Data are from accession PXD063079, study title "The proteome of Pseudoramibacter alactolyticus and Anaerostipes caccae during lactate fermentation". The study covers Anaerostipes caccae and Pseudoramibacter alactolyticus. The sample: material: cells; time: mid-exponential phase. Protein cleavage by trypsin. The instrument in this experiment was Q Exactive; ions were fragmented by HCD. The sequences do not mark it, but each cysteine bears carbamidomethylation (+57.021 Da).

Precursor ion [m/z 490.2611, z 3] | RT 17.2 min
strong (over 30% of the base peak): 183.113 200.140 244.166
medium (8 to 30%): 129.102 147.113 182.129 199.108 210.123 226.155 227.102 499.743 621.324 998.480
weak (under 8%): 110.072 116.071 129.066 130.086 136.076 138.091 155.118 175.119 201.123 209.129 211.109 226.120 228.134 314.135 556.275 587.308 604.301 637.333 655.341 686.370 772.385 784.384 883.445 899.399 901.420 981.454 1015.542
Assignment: QVPESNKVEVDPK
Reliability: confident, 99%
Also possible: n/a
Formula: C63H105N17O23 | Error: +3.1 ppm | Explained intensity: 65% | Bonds covered: 6 of 12 | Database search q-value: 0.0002 | Protein match: Electron transfer flavoprotein small subunit (ANACAC_01351, B0MCQ9) | Residues: 33-45 | Taxon: Anaerostipes caccae | Precursor neutral mass: 1467.761 Da
Explained peaks: [(129.102, "y1-H2O"), (130.086, "y1-NH3"), (147.113, "y1"), (199.108, "internal PE-CO"), (200.140, "a2"), (210.123, "b2-H2O"), (211.109, "b2-NH3"), (226.155, "y2-H2O"), (227.102, "internal PE"), (228.134, "b2"), (244.166, "y2"), (314.135, "internal PES"), (556.275, "internal PESNK"), (587.308, "y5"), (604.301, "b11-H2O^2"), (621.324, "y11^2"), (655.341, "internal PESNKV"), (686.370, "y6"), (1015.542, "y9")]